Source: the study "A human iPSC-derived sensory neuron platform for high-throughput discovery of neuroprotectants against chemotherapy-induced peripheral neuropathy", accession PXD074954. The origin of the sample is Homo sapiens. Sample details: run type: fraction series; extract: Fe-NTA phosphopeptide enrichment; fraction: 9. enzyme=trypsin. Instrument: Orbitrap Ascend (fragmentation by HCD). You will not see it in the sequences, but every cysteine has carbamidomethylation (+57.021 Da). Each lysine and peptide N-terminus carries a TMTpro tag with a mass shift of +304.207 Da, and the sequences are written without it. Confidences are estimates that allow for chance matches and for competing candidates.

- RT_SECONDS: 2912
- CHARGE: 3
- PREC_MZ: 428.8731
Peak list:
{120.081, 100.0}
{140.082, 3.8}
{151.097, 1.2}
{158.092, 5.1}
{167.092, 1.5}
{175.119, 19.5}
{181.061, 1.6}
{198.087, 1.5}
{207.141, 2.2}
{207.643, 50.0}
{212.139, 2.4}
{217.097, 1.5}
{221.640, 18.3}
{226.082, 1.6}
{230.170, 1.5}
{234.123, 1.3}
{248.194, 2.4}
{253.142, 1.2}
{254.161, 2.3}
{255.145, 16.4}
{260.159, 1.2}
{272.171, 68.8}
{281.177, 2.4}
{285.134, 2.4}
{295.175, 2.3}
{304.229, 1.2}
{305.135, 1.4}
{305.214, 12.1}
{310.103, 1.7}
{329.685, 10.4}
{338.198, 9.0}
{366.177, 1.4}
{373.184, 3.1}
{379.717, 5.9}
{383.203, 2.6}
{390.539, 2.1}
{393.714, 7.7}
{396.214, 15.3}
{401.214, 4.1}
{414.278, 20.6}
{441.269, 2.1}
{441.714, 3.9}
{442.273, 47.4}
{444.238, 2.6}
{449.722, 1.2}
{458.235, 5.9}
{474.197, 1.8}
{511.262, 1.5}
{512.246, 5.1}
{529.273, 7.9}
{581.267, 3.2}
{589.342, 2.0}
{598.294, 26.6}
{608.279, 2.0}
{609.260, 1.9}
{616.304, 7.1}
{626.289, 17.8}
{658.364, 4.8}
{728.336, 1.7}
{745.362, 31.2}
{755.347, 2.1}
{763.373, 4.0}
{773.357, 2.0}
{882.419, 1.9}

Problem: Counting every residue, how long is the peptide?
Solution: It has 7 residues.

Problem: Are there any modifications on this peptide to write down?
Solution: Yes. Modification(s): phosphorylation on S3.

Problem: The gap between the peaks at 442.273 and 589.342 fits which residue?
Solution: The distance between the peaks is 147.069, which fits the residue mass of phenylalanine (F), 147.068.

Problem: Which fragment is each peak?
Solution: 120.081 immonium F, 158.092 y1-NH3, 175.119 y1, 221.640 b1++, 254.161 y2-H2O, 255.145 y2-NH3, 272.171 y2, 295.175 b2++, 305.214 intact tag, 329.685 b3-H3PO4++, 373.184 y6-H3PO4++, 383.203 y3-H2O, 393.714 b4-H3PO4++, 396.214 p-H3PO4+++, 401.214 y3, 414.278 a1, 442.273 b1, 458.235 b5-H3PO4++, 511.262 y4-H2O, 512.246 y4-NH3, 529.273 y4, 589.342 b2, 598.294 y5-H3PO4, 658.364 b3-H3PO4, 745.362 y6-H3PO4

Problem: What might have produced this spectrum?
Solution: HFS(+79.97)QEPR
ID confidence: 99%

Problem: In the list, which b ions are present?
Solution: b1 and b2.